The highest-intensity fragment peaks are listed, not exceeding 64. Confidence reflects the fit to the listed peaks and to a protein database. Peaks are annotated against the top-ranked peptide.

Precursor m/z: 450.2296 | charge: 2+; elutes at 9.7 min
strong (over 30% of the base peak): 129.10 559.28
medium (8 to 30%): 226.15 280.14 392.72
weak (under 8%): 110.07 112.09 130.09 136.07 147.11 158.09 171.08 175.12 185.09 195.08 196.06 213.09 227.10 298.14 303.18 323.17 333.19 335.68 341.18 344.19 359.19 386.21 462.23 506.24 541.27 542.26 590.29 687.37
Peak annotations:
  559.28 y5
  226.15 int PK
  392.72 y7²⁺
  280.14 y5²⁺
  344.19 y6²⁺
  333.19 y3
  175.12 y1
  185.09 a2
  687.37 y6
  542.26 y5-NH3
  213.09 b2
  462.23 y4
  541.27 y5-H2O
  335.68 y6-NH3²⁺
  298.14 int PEA
  323.17 b3-H2O
  227.10 int PE
  195.08 b2-H2O
  341.18 b3
  112.09 immonium R-NH3
  158.09 y1-NH3
Top hit: DPKPEASR
Estimated probability: 99%
Other candidates: nothing close
Mods: none; Elemental formula: C37H62N12O14; Theoretical neutral mass: 898.4508 Da; Precursor error: -6.9 ppm; Matched intensity: 69%; Cleavages seen: 6 of 7; Observed mass: 898.445 Da; Order taken from the database: A6-S7

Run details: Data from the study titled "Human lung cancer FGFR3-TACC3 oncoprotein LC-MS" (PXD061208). Taxon: Homo sapiens. RIPA lysis, anti-FLAG M2 bead immunoprecipitation, FASP trypsin digestion; nanoLC (C18, 60 min gradient) on Orbitrap Exploris 480 with FAIMS (-40/-60 V), DDA HCD, label-free. Recorded for this sample: strain: A549; material: cell lysate immunoprecipitate; extract: anti-FLAG immunoprecipitation. Cleavage enzyme: trypsin. Instrument and fragmentation method: Orbitrap Exploris 480, HCD.